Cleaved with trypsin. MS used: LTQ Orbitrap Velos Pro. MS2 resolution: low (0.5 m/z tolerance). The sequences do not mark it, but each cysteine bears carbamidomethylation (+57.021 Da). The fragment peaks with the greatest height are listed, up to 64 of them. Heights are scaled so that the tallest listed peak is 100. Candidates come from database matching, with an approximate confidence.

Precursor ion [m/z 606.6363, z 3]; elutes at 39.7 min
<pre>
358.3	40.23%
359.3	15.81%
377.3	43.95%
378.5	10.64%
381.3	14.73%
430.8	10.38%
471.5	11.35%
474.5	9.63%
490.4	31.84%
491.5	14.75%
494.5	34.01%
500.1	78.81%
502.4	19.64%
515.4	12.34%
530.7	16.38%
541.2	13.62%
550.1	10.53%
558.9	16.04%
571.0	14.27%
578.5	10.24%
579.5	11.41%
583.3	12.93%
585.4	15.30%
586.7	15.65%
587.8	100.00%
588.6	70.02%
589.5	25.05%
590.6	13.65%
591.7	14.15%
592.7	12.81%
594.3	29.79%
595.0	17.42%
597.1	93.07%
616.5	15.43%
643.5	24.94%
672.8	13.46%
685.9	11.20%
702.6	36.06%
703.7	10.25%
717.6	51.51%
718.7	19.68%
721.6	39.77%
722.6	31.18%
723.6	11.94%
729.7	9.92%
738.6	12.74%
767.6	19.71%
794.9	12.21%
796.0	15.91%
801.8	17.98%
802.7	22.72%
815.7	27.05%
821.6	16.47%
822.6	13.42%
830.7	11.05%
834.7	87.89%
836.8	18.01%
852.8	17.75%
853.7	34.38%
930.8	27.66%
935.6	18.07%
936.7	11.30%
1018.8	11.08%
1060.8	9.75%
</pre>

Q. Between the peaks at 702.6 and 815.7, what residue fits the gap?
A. The residue mass of leucine or isoleucine (L/I) is 113.1, which matches the gap of 113.1.

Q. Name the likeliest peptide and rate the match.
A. SSNSHM[+15.9949]DLDLDLITLK, 98%

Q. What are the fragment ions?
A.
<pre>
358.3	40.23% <b4-H2O>
359.3	15.81% <unassigned>
377.3	43.95% <unassigned>
378.5	10.64% <unassigned>
381.3	14.73% <unassigned>
430.8	10.38% <unassigned>
471.5	11.35% <unassigned>
474.5	9.63% <y4>
490.4	31.84% <unassigned>
491.5	14.75% <unassigned>
494.5	34.01% <unassigned>
500.1	78.81% <unassigned>
502.4	19.64% <b9(2+)>
515.4	12.34% <unassigned>
530.7	16.38% <unassigned>
541.2	13.62% <unassigned>
550.1	10.53% <unassigned>
558.9	16.04% <b10(2+)>
571.0	14.27% <unassigned>
578.5	10.24% <unassigned>
579.5	11.41% <unassigned>
583.3	12.93% <unassigned>
585.4	15.30% <unassigned>
586.7	15.65% <unassigned>
587.8	100.00% <y5>
588.6	70.02% <unassigned>
589.5	25.05% <unassigned>
590.6	13.65% <unassigned>
591.7	14.15% <unassigned>
592.7	12.81% <unassigned>
594.3	29.79% <unassigned>
595.0	17.42% <unassigned>
597.1	93.07% <unassigned>
616.5	15.43% <b11(2+)>
643.5	24.94% <unassigned>
672.8	13.46% <unassigned>
685.9	11.20% <unassigned>
702.6	36.06% <y6>
703.7	10.25% <y6 isotope>
717.6	51.51% <unassigned>
718.7	19.68% <unassigned>
721.6	39.77% <unassigned>
722.6	31.18% <unassigned>
723.6	11.94% <unassigned>
729.7	9.92% <b13(2+)>
738.6	12.74% <unassigned>
767.6	19.71% <unassigned>
794.9	12.21% <unassigned>
796.0	15.91% <unassigned>
801.8	17.98% <unassigned>
802.7	22.72% <unassigned>
815.7	27.05% <y7>
821.6	16.47% <unassigned>
822.6	13.42% <unassigned>
830.7	11.05% <unassigned>
834.7	87.89% <unassigned>
836.8	18.01% <b15(2+)>
852.8	17.75% <unassigned>
853.7	34.38% <unassigned>
930.8	27.66% <y8>
935.6	18.07% <unassigned>
936.7	11.30% <unassigned>
1018.8	11.08% <unassigned>
1060.8	9.75% <unassigned>
</pre>

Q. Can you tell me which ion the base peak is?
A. Peak at m/z 587.8, assigned y5: the last 5 residues (LITLK), charge 1+.

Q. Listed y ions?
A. y4, y5, y6, y7 and y8.

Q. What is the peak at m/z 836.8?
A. The peak at m/z 836.8 is assigned to b15(2+), which represents the first 15 residues (SSNSHMDLDLDLITL), charge 2+.

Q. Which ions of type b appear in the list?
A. b9, b10, b11, b13 and b15.